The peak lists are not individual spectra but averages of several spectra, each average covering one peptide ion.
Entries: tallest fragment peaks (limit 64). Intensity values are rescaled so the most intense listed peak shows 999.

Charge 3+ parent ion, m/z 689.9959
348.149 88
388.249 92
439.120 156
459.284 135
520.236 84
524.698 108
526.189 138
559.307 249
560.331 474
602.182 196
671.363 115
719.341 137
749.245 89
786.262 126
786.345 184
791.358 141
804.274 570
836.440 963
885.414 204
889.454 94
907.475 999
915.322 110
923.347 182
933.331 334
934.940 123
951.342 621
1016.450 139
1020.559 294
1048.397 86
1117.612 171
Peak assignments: [(388.249, "y3 +LQK"), (459.284, "y4 +A"), (560.331, "y5 +T"), (836.440, "y7 +FE"), (907.475, "y8 +A"), (1020.559, "y9 +L"), (1117.612, "y10 +P"), (559.307, "y10^2"), (526.189, "b4"), (804.274, "b6 +YD"), (951.342, "b7 +F"), (1048.397, "b8 +P"), (671.363, "y6-18"), (348.149, "b3-18"), (786.262, "b6-18"), (933.331, "b7-18"), (923.347, "a7"), (439.120, "int(C(cam)YD)"), (602.182, "int(YC(cam)YD)")]
Sequences that fit:
- TTYC(cam)YDFPLAFETALQK | 99%
PTMs: carbamidomethylation on C4 | Molecular formula: C96H138N20O29S | Theoretical neutral mass: 2066.9659 Da | Matched intensity: 81% | Bond coverage: 9 of 16 | Order not fixed by the main ion series: T1-C4, Y5-D6, F11-E12, L15-K17

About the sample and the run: The sample is from Zea mays. Method used for fragmentation: CID.